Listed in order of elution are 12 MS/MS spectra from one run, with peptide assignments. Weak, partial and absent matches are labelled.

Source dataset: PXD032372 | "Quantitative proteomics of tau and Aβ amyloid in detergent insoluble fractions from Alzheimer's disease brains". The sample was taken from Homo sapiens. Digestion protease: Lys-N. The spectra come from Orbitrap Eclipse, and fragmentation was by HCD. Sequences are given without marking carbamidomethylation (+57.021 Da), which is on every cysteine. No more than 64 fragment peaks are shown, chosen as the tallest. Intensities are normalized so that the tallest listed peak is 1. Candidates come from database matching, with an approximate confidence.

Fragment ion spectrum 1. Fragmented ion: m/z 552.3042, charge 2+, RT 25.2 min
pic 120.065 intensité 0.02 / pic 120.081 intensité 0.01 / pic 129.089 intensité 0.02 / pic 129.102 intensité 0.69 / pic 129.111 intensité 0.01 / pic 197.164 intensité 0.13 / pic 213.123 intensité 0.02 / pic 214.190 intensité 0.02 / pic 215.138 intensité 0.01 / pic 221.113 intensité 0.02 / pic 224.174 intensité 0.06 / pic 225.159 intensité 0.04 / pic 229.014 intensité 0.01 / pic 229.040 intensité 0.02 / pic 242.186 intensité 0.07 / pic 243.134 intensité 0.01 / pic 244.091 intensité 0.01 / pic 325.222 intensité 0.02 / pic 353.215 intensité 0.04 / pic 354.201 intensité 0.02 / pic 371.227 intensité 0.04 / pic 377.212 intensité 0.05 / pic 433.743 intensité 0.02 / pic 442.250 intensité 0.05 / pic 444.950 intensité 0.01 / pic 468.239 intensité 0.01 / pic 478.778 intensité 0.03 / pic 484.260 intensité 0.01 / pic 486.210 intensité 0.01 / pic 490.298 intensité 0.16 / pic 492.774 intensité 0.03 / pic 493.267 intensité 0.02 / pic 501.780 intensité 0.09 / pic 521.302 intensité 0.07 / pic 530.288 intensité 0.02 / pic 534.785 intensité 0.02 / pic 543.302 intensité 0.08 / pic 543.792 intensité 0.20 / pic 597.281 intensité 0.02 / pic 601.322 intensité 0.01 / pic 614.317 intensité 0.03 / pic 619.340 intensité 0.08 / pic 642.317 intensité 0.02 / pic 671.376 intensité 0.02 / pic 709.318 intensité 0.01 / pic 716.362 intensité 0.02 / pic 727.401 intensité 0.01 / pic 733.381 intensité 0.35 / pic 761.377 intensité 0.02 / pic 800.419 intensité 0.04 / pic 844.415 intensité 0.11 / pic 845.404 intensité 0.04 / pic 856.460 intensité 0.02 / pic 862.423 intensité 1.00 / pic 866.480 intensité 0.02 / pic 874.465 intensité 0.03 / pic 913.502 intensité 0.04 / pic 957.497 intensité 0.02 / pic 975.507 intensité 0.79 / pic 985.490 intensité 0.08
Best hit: KLENELRTT
Assignment confidence: 99%
Chemical formula: C46H82N14O17
Backbone bonds with an ion: 8 of 8
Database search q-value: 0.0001
Organism: Homo sapiens
Stretches of unproven order: none
What each peak is: 120.065 y1+ +T, 221.113 y2+ +T, 377.212 y3+ +R, 490.298 y4+ +L, 619.340 y5+ +E, 733.381 y6+ +N, 862.423 y7+ +E, 975.507 y8+ +L, 242.186 b2+ +KL, 371.227 b3+ +E, 614.317 b5+ +NE, 727.401 b6+ +L, 442.250 b7++ +R, 492.774 b8++ +T, 601.322 y5-H2O+, 716.362 y6-NH3+, 844.415 y7-H2O+, 845.404 y7-NH3+, 957.497 y8-H2O+, 224.174 b2-H2O+, 225.159 b2-NH3+, 353.215 b3-H2O+, 354.201 b3-NH3+, 468.239 b4-NH3+, 597.281 b5-NH3+, 866.480 b7-NH3+, 433.743 b7-NH3++, 484.260 b8-NH3++, 214.190 a2+, 543.302 precursor-H2O++, 543.792 precursor-NH3++, 215.138 int(LE-CO), 243.134 int(LE), 244.091 int(EN)

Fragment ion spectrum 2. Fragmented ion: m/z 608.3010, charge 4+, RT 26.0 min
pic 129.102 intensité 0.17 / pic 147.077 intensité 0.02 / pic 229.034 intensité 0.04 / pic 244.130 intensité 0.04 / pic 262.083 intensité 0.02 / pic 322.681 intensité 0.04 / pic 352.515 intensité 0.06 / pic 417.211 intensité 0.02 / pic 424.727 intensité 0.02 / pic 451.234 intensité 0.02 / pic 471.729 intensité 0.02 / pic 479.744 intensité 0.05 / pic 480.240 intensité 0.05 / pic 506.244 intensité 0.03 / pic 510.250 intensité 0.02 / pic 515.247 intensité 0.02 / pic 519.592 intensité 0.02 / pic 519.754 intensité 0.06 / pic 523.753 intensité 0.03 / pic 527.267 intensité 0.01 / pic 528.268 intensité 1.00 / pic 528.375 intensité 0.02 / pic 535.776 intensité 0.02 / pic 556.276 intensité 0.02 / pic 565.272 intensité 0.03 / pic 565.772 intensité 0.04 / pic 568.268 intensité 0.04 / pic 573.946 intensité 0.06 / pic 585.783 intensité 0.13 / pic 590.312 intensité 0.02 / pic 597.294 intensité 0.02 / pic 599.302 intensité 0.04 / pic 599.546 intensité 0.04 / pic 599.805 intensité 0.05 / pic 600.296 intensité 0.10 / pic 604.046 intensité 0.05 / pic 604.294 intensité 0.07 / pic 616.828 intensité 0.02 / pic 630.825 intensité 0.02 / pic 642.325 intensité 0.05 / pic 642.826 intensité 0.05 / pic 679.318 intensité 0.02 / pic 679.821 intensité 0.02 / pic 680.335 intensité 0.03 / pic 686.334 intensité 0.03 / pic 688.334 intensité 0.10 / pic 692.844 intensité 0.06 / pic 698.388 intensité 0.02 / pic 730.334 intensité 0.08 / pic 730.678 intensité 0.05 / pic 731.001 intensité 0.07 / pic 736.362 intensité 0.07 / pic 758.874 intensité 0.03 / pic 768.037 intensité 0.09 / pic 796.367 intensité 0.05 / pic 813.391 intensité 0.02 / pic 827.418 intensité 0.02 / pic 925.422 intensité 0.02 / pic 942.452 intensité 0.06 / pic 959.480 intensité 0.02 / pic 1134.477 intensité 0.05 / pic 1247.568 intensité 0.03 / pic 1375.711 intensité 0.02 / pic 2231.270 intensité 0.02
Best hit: KLGRCESQSTLDPGAGEARAGGGR
Assignment confidence: 90%
Chemical formula: C96H164N36O36S
Backbone bonds with an ion: 10 of 23
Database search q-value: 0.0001
Organism: Homo sapiens
Stretches of unproven order: G3-Q8, A15-E17, A18-R24
What each peak is: 322.681 y7++, 451.234 y10++ +AGE, 479.744 y11++ +G, 528.268 y12++ +P, 352.515 y12+++, 585.783 y13++ +D, 642.325 y14++ +L, 692.844 y15++ +T, 736.362 y16++ +S, 730.334 y22+++, 768.037 y23+++ +L, 959.480 b8+, 480.240 b8++, 523.753 b9++ +S, 630.825 b11++ +TL, 688.334 b12++ +D, 519.754 y12-NH3++, 813.391 b7-H2O+, 942.452 b8-NH3+, 471.729 b8-NH3++, 515.247 b9-NH3++, 565.272 b10-H2O++, 565.772 b10-NH3++, 679.318 b12-H2O++, 679.821 b12-NH3++, 604.046 precursor-NH3++++, 604.294 precursor-NH3++++ isotope, 642.826 y14++ isotope

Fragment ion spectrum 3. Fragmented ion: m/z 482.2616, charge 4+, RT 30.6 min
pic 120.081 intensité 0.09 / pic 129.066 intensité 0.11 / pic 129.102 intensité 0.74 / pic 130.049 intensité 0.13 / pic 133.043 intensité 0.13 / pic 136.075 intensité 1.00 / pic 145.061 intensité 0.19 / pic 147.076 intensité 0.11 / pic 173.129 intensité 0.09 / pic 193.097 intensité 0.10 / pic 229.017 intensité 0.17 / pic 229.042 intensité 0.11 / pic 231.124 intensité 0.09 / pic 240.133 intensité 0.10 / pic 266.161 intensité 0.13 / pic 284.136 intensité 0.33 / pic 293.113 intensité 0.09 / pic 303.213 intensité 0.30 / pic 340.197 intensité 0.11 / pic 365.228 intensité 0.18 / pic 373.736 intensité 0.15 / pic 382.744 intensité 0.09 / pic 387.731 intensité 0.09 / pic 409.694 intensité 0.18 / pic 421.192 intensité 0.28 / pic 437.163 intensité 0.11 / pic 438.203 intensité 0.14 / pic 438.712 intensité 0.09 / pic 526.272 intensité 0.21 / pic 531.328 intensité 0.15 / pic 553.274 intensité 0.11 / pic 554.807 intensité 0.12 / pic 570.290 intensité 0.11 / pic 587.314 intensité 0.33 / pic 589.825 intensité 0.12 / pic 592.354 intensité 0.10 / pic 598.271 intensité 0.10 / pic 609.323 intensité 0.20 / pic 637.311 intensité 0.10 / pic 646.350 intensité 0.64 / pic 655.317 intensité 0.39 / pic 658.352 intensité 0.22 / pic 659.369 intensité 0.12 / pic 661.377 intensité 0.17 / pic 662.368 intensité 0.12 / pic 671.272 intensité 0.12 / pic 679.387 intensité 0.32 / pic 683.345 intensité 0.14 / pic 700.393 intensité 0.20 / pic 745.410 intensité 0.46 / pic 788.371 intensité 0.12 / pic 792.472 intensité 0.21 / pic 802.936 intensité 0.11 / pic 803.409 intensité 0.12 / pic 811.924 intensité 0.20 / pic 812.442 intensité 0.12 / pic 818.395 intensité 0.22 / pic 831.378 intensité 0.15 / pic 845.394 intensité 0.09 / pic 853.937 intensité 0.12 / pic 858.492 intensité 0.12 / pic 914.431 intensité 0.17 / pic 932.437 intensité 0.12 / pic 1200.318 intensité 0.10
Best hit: KHVVQSISTQQEKETIA
Assignment confidence: 90%
Chemical formula: C82H140N24O29
Backbone bonds with an ion: 7 of 16
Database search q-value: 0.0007
Organism: Homo sapiens
Stretches of unproven order: K1-H2, V4-Q5, S8-Q10, Q11-E14, T15-A17
What each peak is: 266.161 b2+ +KH, 365.228 b3+ +V, 592.354 b5+ +VQ, 679.387 b6+ +S, 340.197 b6++, 792.472 b7+ +I, 554.807 b10++ +STQ, 811.924 b14++, 661.377 b6-H2O+, 387.731 b7-H2O++, 803.409 b14-NH3++, 853.937 b15-NH3++

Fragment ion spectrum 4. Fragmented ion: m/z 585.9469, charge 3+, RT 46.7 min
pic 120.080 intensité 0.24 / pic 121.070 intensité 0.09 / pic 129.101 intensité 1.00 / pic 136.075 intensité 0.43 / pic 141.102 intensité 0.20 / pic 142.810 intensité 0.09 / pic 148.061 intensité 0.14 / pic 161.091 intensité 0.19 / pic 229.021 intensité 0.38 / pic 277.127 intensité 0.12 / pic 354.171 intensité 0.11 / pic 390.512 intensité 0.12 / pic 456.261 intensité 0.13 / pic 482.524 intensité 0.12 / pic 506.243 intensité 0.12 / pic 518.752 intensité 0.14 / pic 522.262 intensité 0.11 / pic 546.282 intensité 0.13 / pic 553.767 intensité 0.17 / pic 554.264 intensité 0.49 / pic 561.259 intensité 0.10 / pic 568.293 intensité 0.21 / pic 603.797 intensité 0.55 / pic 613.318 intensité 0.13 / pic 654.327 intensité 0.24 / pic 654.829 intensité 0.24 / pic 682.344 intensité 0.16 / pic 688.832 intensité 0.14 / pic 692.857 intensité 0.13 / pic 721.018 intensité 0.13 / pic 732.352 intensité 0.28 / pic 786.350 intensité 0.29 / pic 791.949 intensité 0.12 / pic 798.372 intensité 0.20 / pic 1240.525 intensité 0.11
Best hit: KM(ox)DENRFVAVTSSNAA
Assignment confidence: 90%
Chemical formula: C72H118N22O27S
Backbone bonds with an ion: 5 of 15
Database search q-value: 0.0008
Organism: Homo sapiens
Stretches of unproven order: K1-V8, S12-N14
What each peak is: 161.091 y2+ +AA, 518.752 b8++, 554.264 b9++ +A, 603.797 b10++ +V, 654.327 b11++ +T, 798.372 b14++ +SSN, 688.832 b12-H2O++, 732.352 b13-H2O++, 120.080 F immonium, 654.829 b11++ isotope

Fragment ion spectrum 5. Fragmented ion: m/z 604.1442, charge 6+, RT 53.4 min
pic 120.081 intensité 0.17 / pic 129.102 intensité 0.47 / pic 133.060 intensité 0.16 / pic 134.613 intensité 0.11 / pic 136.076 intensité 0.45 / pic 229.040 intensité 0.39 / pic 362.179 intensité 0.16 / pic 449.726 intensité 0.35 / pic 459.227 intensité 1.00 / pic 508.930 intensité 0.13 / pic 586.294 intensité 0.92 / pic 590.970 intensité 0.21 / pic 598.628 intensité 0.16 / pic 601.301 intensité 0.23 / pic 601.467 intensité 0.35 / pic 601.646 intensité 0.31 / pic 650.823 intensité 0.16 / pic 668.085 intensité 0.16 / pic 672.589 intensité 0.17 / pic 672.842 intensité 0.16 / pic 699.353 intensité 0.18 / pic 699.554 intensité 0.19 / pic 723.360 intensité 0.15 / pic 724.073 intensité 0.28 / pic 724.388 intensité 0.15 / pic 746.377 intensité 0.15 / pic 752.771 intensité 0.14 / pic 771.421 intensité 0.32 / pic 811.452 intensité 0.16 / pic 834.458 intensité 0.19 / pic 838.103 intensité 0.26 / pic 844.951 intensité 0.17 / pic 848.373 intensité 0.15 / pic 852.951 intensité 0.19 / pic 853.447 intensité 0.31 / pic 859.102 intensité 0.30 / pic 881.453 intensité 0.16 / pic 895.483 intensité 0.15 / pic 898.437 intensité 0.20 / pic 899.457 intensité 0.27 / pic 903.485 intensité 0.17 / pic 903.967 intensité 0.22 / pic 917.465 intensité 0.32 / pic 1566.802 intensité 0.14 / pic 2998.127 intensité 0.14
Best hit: KGADRSTSQRIEVLYTPTAM(ox)IRPDPPHPREGQ
Assignment confidence: 60%
What each peak is: 586.294 y5+, 723.360 y6+ +H, 362.179 y6++, 917.465 y8+ +PP, 459.227 y8++, 771.421 b14++, 852.951 b15++ +Y, 903.485 b16++ +T, 899.457 y8-H2O+, 120.081 b3-H2O++, 699.353 b7-NH3+, 601.301 precursor-NH3^6, 136.076 Y immonium, 601.467 precursor-NH3^6 isotope, 853.447 b15++ isotope

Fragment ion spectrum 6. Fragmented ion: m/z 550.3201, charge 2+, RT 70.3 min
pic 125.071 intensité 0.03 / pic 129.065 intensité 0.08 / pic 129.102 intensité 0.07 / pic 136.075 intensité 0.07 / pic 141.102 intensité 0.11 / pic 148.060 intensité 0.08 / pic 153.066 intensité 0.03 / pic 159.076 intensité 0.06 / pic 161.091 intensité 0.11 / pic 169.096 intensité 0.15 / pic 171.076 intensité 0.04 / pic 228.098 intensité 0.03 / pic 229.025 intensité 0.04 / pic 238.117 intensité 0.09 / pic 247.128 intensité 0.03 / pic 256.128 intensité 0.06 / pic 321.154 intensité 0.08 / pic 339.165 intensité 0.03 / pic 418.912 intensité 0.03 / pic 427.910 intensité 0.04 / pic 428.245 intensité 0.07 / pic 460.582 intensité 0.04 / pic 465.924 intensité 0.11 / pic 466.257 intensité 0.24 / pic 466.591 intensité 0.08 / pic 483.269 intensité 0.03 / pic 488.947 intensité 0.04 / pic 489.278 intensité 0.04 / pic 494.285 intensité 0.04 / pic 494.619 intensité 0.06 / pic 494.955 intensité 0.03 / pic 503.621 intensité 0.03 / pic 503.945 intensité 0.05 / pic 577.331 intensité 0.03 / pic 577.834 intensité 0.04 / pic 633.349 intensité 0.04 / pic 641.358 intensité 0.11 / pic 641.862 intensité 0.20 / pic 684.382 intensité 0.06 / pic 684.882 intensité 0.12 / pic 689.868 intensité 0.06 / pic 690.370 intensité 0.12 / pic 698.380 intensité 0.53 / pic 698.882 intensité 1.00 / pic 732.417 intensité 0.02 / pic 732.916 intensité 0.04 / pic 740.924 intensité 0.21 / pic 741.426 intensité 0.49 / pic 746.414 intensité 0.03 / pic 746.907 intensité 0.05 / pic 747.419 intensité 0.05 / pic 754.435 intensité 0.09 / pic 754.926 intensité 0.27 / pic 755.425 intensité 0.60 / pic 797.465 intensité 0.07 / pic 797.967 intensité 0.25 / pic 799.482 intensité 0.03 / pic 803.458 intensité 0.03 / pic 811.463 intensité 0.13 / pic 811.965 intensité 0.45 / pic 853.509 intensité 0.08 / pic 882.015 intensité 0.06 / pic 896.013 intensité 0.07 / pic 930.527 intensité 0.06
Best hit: KVNILGEVVE
Assignment confidence: 90%
Chemical formula: C49H86N12O16
Backbone bonds with an ion: 3 of 9
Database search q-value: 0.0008
Organism: Homo sapiens
Stretches of unproven order: K1-E7
What each peak is: 148.060 y1+ +E, 247.128 y2+ +V, 754.435 b7+, 853.509 b8+ +V

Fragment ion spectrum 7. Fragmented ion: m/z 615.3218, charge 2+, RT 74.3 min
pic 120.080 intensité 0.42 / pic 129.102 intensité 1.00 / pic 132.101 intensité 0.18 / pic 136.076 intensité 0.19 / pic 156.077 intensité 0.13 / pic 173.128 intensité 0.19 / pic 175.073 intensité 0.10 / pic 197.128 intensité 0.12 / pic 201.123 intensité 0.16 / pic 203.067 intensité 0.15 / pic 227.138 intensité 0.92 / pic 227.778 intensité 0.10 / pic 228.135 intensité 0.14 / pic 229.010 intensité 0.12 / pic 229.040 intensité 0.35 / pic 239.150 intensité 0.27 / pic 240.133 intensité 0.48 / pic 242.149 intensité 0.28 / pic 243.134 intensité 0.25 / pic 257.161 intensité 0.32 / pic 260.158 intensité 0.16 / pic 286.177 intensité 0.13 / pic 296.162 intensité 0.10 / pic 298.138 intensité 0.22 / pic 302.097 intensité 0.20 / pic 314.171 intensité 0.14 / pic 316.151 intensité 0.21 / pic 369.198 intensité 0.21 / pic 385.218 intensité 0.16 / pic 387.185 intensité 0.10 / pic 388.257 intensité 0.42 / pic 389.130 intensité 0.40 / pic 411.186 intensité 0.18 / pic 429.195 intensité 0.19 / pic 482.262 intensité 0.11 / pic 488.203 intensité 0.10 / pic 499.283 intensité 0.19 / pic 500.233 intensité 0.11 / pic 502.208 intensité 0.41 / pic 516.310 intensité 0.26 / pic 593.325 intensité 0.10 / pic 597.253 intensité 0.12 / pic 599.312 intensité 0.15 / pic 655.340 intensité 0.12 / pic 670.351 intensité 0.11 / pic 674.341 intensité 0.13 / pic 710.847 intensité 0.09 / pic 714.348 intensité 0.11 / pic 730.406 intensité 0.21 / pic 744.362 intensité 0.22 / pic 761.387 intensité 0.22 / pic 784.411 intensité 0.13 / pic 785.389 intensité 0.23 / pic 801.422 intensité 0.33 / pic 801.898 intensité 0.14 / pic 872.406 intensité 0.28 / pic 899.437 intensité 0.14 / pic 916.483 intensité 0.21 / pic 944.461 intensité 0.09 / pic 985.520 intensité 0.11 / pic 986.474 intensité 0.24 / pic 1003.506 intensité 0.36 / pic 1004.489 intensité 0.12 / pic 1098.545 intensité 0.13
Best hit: (ac)-ALSDADVQKQI
Assignment confidence: 99%
Chemical formula: C52H88N14O20
Backbone bonds with an ion: 8 of 10
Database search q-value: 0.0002
Organism: Homo sapiens
Stretches of unproven order: A1-L2, D6-V7
What each peak is: 132.101 y1+ +I, 260.158 y2+ +Q, 388.257 y3+ +K, 516.310 y4+ +Q, 730.406 y6+ +DV, 916.483 y8+ +DA, 1003.506 y9+ +S, 227.138 b2+ +(ac)-AL, 314.171 b3+ +S, 429.195 b4+ +D, 500.233 b5+ +A, 1098.545 b10+, 242.149 y2-H2O+, 243.134 y2-NH3+, 499.283 y4-NH3+, 784.411 y7-NH3+, 899.437 y8-NH3+, 986.474 y9-NH3+, 296.162 b3-H2O+, 411.186 b4-H2O+, 597.253 b6-H2O+, 286.177 a3+, 298.138 int(LSD-H2O), 302.097 int(DAD), 316.151 int(LSD), 385.218 int(QKQ), 387.185 int(LSDA), 389.130 int(SDAD)

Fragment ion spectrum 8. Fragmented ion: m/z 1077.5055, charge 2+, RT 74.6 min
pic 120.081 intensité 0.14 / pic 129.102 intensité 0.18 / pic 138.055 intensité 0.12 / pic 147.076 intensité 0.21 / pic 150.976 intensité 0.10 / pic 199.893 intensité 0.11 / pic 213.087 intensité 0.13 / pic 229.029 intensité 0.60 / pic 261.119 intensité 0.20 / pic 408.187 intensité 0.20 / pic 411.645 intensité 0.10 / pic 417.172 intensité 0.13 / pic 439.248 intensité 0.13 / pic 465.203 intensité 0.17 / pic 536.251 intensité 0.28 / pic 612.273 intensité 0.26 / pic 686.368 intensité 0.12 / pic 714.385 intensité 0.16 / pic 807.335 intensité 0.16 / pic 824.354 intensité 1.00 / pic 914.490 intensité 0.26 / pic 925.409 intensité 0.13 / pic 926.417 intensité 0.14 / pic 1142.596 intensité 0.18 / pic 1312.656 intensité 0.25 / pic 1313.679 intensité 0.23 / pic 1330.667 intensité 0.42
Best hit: KIGGDAATTVNNSTPDFGFGGQ
Assignment confidence: 90%
Chemical formula: C92H140N26O34
Backbone bonds with an ion: 10 of 21
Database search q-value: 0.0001
Organism: Homo sapiens
Stretches of unproven order: K1-T8, T9-V10, P15-D16
What each peak is: 147.076 y1+ +Q, 261.119 y3+ +GG, 408.187 y4+ +F, 465.203 y5+ +G, 612.273 y6+ +F, 824.354 y8+ +PD, 925.409 y9+ +T, 714.385 b8+, 914.490 b10+ +TV, 1142.596 b12+ +NN, 1330.667 b14+ +ST, 807.335 y8-NH3+, 1312.656 b14-H2O+, 213.087 int(PD), 417.172 int(NNST), 120.081 F immonium, 926.417 y9+ isotope

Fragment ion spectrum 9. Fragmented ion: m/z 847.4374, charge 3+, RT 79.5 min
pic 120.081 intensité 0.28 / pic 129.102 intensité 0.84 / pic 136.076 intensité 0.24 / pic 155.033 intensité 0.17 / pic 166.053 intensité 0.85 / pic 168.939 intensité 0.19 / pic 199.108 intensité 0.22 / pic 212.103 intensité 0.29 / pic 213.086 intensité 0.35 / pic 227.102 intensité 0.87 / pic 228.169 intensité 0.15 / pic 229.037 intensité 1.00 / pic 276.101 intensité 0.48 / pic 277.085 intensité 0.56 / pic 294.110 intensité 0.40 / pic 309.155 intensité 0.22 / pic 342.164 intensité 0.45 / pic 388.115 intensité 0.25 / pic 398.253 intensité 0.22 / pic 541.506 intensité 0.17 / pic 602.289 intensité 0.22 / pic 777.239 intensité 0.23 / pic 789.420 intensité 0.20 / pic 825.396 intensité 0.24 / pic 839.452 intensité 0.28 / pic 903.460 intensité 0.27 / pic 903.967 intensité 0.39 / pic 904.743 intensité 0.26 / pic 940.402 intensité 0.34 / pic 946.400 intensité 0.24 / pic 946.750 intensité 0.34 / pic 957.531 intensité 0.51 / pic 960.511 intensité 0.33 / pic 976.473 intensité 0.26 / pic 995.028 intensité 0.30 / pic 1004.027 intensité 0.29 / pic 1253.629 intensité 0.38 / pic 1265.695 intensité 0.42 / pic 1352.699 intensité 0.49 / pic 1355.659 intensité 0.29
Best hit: KVKPVFEEPPNPTNVEISLQQM(ox)
Assignment confidence: 90%
Chemical formula: C113H182N28O36S
Backbone bonds with an ion: 7 of 21
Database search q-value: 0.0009
Organism: Homo sapiens
Stretches of unproven order: K1-V2, K3-E8, P9-N11, P12-N14, V15-E16, I17-Q20
What each peak is: 166.053 y1+ +M(ox), 294.110 y2+ +Q, 228.169 b2+ +KV, 957.531 b8+, 1265.695 b11+ +PPN, 789.420 b14++ +PTN, 903.460 b16++ +VE, 276.101 y2-H2O+, 277.085 y2-NH3+, 995.028 b18-NH3++, 309.155 int(PPN), 120.081 F immonium, 903.967 b16++ isotope

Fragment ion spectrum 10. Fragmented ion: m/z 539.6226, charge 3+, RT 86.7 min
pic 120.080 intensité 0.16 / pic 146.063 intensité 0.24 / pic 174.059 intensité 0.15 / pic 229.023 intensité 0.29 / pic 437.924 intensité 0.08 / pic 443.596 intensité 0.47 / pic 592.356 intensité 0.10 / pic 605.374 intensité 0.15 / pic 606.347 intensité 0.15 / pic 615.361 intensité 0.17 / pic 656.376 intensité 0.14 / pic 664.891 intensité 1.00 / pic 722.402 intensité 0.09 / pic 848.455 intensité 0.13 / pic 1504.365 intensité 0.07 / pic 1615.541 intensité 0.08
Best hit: (ac)-MDPRKVNELRAFV
Assignment confidence: 90%
Chemical formula: C71H117N21O20S
Backbone bonds with an ion: 4 of 12
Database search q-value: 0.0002
Stretches of unproven order: P3-V6, N7-E8, L9-V13
What each peak is: 605.374 y5+, 848.455 y7+ +NE, 664.891 y11++, 443.596 y11+++, 722.402 y12++ +D, 174.059 b1+ +(ac)-M, 656.376 y11-NH3++, 146.063 a1+, 120.080 F immonium

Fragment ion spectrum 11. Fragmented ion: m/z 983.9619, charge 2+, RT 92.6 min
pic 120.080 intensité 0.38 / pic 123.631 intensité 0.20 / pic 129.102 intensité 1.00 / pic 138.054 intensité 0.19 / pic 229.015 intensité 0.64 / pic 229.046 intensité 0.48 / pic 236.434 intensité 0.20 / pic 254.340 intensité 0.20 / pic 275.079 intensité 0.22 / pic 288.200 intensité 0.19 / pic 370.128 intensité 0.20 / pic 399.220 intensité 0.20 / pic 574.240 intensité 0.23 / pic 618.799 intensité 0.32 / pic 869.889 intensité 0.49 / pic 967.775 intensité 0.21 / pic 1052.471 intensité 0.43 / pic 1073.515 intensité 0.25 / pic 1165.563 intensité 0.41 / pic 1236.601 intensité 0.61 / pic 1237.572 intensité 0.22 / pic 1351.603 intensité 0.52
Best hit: KFLDGNEM(ox)TLADCNLLP
Assignment confidence: 90%
Chemical formula: C84H135N21O29S2
Backbone bonds with an ion: 5 of 16
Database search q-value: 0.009
Organism: Homo sapiens
Stretches of unproven order: K1-T9, C13-L15, L16-P17
What each peak is: 1052.471 b9+, 1165.563 b10+ +L, 1236.601 b11+ +A, 618.799 b11++, 1351.603 b12+ +D, 869.889 b15++ +CNL, 275.079 int(CN), 120.080 F immonium

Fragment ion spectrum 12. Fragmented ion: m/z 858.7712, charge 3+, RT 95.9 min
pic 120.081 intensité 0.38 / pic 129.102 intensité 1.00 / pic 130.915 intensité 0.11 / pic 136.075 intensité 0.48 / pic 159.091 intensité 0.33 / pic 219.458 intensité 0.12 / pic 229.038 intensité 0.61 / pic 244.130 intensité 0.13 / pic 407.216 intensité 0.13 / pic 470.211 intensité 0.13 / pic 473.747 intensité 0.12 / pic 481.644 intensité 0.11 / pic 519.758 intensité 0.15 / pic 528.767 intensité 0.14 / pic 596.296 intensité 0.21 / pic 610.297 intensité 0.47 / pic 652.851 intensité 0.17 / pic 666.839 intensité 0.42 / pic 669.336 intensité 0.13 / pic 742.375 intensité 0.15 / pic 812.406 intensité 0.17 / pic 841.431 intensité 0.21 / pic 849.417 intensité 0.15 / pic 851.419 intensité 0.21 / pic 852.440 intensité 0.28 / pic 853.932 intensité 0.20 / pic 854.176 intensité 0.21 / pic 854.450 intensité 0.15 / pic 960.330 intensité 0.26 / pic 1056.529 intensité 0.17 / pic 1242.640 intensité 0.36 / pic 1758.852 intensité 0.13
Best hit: KCRAPEVSQYIYQVYDSILKN
Assignment confidence: 90%
Chemical formula: C115H180N30O35S
Backbone bonds with an ion: 7 of 20
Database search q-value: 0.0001
Organism: Homo sapiens
Stretches of unproven order: K1-E6, S8-Q9, Y12-Q13, Y15-N21
What each peak is: 852.440 y7+, 1242.640 y10+ +YQV, 742.375 b6+, 841.431 b7+ +V, 1056.529 b9+ +SQ, 528.767 b9++, 610.297 b10++ +Y, 666.839 b11++ +I, 812.406 b13++ +YQ, 244.130 y2-NH3+, 596.296 b5-NH3+, 519.758 b9-H2O++, 136.075 Y immonium